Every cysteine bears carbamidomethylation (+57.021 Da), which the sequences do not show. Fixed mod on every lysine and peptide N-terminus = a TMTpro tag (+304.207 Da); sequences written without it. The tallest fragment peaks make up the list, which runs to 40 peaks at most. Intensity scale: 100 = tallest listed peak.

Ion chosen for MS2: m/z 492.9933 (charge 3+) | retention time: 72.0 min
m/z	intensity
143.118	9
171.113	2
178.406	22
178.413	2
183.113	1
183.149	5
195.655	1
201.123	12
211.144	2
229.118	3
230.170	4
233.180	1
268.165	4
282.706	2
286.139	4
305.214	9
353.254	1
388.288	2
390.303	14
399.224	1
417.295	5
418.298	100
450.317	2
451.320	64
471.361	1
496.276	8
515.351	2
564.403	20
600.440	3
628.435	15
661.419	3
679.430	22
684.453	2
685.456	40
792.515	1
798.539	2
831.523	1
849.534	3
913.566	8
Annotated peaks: 451.320 [y1 +K], 564.403 [y2 +L], 282.706 [y2++], 679.430 [y3 +D], 792.515 [y4 +L], 849.534 [y5 +G], 418.298 [b1 +I], 515.351 [b2 +P], 628.435 [b3 +L], 685.456 [b4 +G], 798.539 [b5 +L], 913.566 [b6 +D], 661.419 [y3-H2O], 831.523 [y5-H2O], 390.303 [a1], 600.440 [a3], 143.118 [int(LG-CO)], 171.113 [int(LG)], 183.149 [int(PL-CO)], 201.123 [int(LD-CO)], 211.144 [int(PL)], 229.118 [int(LD)], 268.165 [int(PLG)], 286.139 [int(GLD)], 399.224 [int(LGLD)], 496.276 [int(PLGLD)], 305.214 [tag ion]
ID: IPLGLDLK (almost certain, 99%)
Elemental formula: C57[13C]14H123N11[15N]4O17
Monoisotopic mass: 1475.9572 Da
Bond coverage: 7 of 7
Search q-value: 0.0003
Species: Homo sapiens
Observed mass: 1475.958 Da

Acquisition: Origin (species): Homo sapiens. Digestion protease: trypsin. Data were collected with HCD fragmentation on Orbitrap Fusion Lumos.